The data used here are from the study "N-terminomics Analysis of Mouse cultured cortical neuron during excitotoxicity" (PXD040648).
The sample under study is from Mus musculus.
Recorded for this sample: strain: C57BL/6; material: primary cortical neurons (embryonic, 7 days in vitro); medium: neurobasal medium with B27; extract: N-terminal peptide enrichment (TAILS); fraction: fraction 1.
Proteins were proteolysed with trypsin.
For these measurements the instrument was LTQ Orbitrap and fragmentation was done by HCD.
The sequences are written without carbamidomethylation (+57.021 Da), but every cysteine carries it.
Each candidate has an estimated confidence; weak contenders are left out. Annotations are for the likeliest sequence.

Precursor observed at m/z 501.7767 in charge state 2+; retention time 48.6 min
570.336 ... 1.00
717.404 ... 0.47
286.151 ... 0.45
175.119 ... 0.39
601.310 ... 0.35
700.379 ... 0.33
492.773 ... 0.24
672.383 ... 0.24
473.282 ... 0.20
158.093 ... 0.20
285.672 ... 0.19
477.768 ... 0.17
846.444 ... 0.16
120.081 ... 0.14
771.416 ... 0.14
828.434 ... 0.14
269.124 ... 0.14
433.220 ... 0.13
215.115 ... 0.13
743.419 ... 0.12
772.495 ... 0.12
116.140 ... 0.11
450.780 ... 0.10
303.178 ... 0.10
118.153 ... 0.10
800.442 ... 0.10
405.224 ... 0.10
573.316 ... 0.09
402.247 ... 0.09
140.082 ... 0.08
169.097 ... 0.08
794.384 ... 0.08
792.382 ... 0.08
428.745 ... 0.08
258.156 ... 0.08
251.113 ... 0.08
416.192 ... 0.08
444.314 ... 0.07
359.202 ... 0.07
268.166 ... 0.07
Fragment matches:
ion	m/z
F immonium	120.081
y1-NH3	158.093
PA internal	169.097
y1	175.119
y2-NH3	215.115
a2	258.156
PAV internal	268.166
b2-NH3	269.124
y6 2+	285.672
b2	286.151
y3	303.178
y7 2+	359.202
y4	402.247
a3	405.224
b3-NH3	416.192
y8-NH3 2+	428.745
b3	433.220
y5	473.282
prec-H2O 2+	492.773
y6	570.336
a5	573.316
b5	601.310
a6	672.383
b6	700.379
y7	717.404
a7	743.419
b7	771.416
a8	800.442
b8	828.434
Candidate: [Acetyl]-SRFPAVAGR
ID confidence: very strong
Mods: acetylation on the N-terminus; Formula: C44H71N15O12; Monoisotopic mass: 1001.5407 Da; Intensity explained: 84%; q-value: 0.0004; Species: Mus musculus; Precursor neutral mass: 1001.539 Da; Residues the ladder does not order: S1-R2